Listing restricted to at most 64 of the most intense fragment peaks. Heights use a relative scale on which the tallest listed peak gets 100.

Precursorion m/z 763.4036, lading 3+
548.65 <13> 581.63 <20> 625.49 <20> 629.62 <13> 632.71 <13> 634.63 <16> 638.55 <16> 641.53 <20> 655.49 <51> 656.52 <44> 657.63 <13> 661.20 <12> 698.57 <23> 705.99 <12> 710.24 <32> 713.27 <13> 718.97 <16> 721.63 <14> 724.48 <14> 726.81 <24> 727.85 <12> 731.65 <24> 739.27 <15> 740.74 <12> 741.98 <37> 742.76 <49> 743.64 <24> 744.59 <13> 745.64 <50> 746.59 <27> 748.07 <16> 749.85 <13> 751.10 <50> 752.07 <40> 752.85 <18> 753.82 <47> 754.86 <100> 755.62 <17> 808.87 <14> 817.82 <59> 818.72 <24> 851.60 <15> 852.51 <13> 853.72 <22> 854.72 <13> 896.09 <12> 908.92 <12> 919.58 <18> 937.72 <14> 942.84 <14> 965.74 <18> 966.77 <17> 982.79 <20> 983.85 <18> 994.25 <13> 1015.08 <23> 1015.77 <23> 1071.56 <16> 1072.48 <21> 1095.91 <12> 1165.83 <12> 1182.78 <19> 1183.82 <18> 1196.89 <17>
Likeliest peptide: RIEQQPPNETIEEVHEVLK [almost certain, 98%]
Mods: none
Theoretical neutral mass: 2287.1808 Da
Share of listed intensity explained: 19%
Bonds covered: 9 of 18
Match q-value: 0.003
Protein's organism: Selaginella moellendorffii
Precursor neutral mass: 2287.189 Da
Ion assignments: 625.49 y5; 724.48 y6; 853.72 y7; 982.79 y8; 548.65 y9^2; 1196.89 y10; 817.82 y14^2; 655.49 b5; 1015.08 b17^2; 1071.56 b18^2; 854.72 y7 isotope

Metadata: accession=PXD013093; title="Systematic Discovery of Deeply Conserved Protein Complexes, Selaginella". Sample from Selaginella moellendorffii. Sample details: run type: fraction series; material: green tissue; extract: native protein extract, size exclusion chromatography; fraction: SEC fraction 12. Proteins were cut into peptides with trypsin. Instrument | Orbitrap Fusion Lumos. Fragment m/z values are accurate only to about 0.5.